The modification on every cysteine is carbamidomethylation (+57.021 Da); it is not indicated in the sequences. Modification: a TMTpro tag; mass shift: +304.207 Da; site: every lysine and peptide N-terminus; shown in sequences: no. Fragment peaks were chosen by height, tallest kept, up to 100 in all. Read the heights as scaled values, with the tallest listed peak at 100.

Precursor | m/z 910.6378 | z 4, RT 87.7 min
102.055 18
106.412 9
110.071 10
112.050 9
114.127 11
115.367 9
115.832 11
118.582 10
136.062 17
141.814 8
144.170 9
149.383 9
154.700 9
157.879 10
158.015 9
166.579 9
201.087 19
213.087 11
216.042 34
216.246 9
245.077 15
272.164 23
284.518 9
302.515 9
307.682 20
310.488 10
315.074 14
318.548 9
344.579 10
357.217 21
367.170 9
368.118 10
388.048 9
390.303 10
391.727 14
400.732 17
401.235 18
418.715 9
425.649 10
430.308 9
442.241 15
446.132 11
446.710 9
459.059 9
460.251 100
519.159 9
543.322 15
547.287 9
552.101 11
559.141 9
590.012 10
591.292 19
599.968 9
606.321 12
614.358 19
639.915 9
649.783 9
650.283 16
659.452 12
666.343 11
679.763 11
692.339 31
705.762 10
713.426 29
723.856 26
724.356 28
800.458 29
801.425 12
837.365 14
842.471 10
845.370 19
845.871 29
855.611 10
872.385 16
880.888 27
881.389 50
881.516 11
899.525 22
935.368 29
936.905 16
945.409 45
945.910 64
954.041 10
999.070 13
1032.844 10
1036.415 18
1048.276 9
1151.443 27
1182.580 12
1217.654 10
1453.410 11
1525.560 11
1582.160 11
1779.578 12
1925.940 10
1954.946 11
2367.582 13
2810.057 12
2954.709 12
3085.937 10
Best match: THAVSVSETDDY(ph)AEIIDEEDTY(ph)TMPSTR
Certainty: secure
Could also be: none found
Mods: phosphorylation on Y12 and phosphorylation on Y22 | Molecular formula: C141[13C]7H230N34[15N]2O64P2S | Mass error: -0.0 ppm | Share of listed intensity explained: 53% | Bonds covered: 16 of 27 | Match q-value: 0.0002 | From protein: Focal adhesion kinase 1 (PTK2, Q05397) | Species: Homo sapiens | Residues the ladder does not order: T1-H2, S7-D10, I15-E19, P25-R28
Interpreted peaks: y4 = 460.251; y5 = 591.292; y6 = 692.339; y7 = 935.368; y8 = 1036.415; y9 = 1151.443; b2 = 543.322; b2++ = 272.164; b3 = 614.358; b3++ = 307.682; b4 = 713.426; b4++ = 357.217; b5 = 800.458; b5++ = 400.732; b6 = 899.525; b10++ = 666.343; b11++ = 723.856; b12++ = 845.370; b13++ = 880.888; b14++ = 945.409; y4-H2O = 442.241; b5-H2O++ = 391.727; b6-H2O = 881.516; int TY(ph)T = 446.132; int DY(ph)AE = 559.141; E immonium = 102.055; H immonium = 110.071; Y(ph) immonium = 216.042; b11++ isotope = 724.356; b12++ isotope = 845.871; b13++ isotope = 881.389; b14++ isotope = 945.910

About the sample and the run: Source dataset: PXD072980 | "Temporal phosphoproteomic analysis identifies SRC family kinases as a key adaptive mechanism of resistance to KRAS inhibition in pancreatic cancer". Species of origin: Homo sapiens. Sample conditions: strain: SU.86.86; material: pancreatic cancer cells. The digest was prepared with trypsin. Precursors were fragmented using HCD; instrument: Orbitrap Exploris 480.